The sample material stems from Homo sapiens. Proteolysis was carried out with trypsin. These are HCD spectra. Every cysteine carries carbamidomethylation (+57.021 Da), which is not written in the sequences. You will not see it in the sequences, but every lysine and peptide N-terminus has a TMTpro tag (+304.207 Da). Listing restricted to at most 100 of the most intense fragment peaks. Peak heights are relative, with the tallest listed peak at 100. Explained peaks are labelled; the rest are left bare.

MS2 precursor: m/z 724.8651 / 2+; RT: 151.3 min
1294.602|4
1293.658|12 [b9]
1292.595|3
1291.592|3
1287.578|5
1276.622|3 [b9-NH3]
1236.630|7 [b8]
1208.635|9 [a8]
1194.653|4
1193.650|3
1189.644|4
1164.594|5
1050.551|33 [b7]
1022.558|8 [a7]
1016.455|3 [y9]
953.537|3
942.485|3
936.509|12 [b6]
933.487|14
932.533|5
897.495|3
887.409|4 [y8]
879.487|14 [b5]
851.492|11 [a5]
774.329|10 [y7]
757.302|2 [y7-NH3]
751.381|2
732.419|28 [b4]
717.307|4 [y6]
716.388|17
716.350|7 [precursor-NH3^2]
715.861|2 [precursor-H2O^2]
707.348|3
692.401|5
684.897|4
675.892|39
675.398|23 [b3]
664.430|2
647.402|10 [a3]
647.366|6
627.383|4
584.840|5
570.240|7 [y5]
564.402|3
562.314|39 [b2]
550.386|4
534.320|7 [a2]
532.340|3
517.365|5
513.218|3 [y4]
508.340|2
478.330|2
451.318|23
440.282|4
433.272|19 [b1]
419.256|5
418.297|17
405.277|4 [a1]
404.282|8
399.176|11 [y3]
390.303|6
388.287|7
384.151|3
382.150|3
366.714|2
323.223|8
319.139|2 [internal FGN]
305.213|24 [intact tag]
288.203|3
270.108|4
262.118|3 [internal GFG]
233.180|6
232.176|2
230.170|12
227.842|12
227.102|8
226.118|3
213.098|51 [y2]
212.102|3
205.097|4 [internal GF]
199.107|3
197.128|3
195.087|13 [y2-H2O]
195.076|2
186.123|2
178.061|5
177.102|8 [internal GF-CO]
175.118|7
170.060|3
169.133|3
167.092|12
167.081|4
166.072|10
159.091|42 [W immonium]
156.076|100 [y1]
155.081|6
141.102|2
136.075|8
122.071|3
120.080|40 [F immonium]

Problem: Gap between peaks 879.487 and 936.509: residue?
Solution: They sit 57.022 apart, and that matches glycine (G) (residue mass 57.021).

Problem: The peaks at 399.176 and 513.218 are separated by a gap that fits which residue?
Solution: They sit 114.042 apart, and that matches asparagine (N) (residue mass 114.043).

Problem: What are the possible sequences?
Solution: {"QEIGFGNWGH": "very high"}

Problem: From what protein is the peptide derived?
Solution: Mid1-interacting protein 1 (MID1IP1, Q9NPA3), residues 174 to 183.